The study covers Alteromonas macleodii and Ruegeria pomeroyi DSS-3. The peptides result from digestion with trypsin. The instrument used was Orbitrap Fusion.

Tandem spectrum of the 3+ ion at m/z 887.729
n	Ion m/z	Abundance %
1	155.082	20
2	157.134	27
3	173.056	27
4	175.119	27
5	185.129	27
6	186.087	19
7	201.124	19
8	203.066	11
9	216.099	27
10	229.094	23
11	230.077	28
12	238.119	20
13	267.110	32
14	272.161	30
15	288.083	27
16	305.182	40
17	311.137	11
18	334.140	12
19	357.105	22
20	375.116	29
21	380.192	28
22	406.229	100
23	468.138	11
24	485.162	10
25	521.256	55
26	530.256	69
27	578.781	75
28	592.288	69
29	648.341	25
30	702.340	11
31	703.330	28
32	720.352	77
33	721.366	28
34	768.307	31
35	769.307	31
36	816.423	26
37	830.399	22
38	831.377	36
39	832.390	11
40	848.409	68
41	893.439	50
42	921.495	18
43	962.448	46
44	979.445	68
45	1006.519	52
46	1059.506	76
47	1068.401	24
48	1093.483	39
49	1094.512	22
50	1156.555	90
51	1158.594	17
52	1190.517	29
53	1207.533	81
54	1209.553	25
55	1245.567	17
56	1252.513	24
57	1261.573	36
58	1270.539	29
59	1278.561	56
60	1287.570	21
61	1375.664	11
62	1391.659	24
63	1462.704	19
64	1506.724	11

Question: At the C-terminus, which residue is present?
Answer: K = lysine.

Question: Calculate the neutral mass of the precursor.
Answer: A neutral mass of 2660.165 Da follows from (m/z − 1.00728) × 3.

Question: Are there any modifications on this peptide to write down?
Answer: No modifications to list.

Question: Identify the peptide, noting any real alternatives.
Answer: GDDSQGEFYSIAIANNMQQADTGTK
Probability correct: 0.99

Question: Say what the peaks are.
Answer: 157.134 [int. IA-CO], 173.056 [b2], 185.129 [int. IA], 186.087 [int. QG], 201.124 [int. SI], 203.066 [int. DS], 216.099 [int. SQ], 229.094 [int. NN], 272.161 [int. SIA], 288.083 [b3], 305.182 [y3], 311.137 [int. FY], 334.140 [int. GEF], 357.105 [b4-H2O], 375.116 [b4], 406.229 [y4], 485.162 [b5-H2O], 521.256 [y5], 592.288 [y6], 702.340 [y7-H2O], 703.330 [y7-NH3], 720.352 [y7], 830.399 [y8-H2O], 831.377 [y8-NH3], 848.409 [y8], 979.445 [y9], 1068.401 [b10-H2O], 1093.483 [y10], 1190.517 [y11-NH3], 1207.533 [y11], 1252.513 [b12-H2O], 1270.539 [b12], 1278.561 [y12], 1391.659 [y13], 1462.704 [y14]
Further peaks fit a co-eluting peptide: EHIVLEGDIPSAMNPPPGC(+57.02)PFQTR (3+), giving 175.119 [y1], 267.110 [b2], 380.192 [b3], 648.341 [y5], 893.439 [b8], 962.448 [y8], 1006.519 [b9], 1059.506 [y9], 1156.555 [y10], 1506.724 [b14]